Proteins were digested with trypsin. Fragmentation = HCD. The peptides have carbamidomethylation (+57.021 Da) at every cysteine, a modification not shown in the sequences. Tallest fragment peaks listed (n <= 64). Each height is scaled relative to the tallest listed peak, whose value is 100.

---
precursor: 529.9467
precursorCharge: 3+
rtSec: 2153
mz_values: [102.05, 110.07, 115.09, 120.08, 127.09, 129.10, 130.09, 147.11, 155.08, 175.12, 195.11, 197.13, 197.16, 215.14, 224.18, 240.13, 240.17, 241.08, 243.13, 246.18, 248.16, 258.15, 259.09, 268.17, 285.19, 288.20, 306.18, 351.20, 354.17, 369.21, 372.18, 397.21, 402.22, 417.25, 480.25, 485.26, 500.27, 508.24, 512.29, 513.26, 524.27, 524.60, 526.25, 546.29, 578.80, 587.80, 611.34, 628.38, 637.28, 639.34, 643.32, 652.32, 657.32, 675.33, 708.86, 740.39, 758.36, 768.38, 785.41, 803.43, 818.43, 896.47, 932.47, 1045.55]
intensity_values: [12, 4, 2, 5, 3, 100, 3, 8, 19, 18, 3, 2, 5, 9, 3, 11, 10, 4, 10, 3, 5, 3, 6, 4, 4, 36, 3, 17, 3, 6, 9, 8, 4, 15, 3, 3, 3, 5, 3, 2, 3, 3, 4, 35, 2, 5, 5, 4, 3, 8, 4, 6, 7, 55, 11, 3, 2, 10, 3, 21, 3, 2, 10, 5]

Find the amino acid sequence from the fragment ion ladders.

Taking the precursor at m/z 529.9467 with its charge of 3+, we get a neutral mass of 1586.818 Da.

y series, C-terminal residue first, counted from water plus a proton (19.018):
y1 175.12: +156.10 = R
y2 288.20: +113.08 = L/I
y3 417.25: +129.05 = E
y4 546.29: +129.04 = E
y5 675.33: +129.04 = E
y6 803.43: +128.10 = K
y7 932.47: +129.04 = E
y8 1045.55: +113.08 = L/I
From the final y ion to the whole peptide (MH+): 542.28 = a gap of unknown composition

b-ion series, N-terminus onward, starting at 1.007 (a proton):
b2 285.19: +284.18 = a gap (could be K + R, in either order)
b ion 785.41: +500.22 = a gap of unknown composition

Across the two ladders, b 285.19 to the complement of y 1045.55: 258.09 = a mass that would fit E + E

Reading, N- to C-terminus: [284.18][258.09]LEKEEELR (unresolved stretches are given as masses). L = Leu or Ile.

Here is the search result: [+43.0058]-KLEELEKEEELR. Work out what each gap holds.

The gap of 284.18 is [+43.0058]-KL, calculated 284.185.
The gap of 258.09 is EE, calculated 258.085.
The peptide's calculated mass is 1586.815 Da.

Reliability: very strong, 99%
Peak labels: 102.05 (immonium E), 175.12 (y1), 215.14 (int LE-CO), 240.13 (int EK-H2O), 241.08 (int EE-H2O), 243.13 (int LE), 258.15 (int EK), 259.09 (int EE), 268.17 (b2-NH3), 285.19 (b2), 288.20 (y2), 354.17 (int LEE-H2O), 372.18 (int LEE), 397.21 (b3-NH3), 402.22 (y6(2+)), 417.25 (y3), 485.26 (int LEEL), 500.27 (int ELEK), 513.26 (b8-NH3(2+)), 524.27 (parent-NH3(3+)), 524.60 (parent-NH3(3+) isotope), 526.25 (b4-NH3), 546.29 (y4), 578.80 (y9-H2O(2+)), 587.80 (y9(2+)), 639.34 (b5-NH3), 643.32 (y10-H2O(2+)), 652.32 (y10(2+)), 657.32 (y5-H2O), 675.33 (y5), 708.86 (y11(2+)), 768.38 (b6-NH3), 785.41 (b6), 803.43 (y6), 896.47 (b7-NH3), 932.47 (y7), 1045.55 (y8)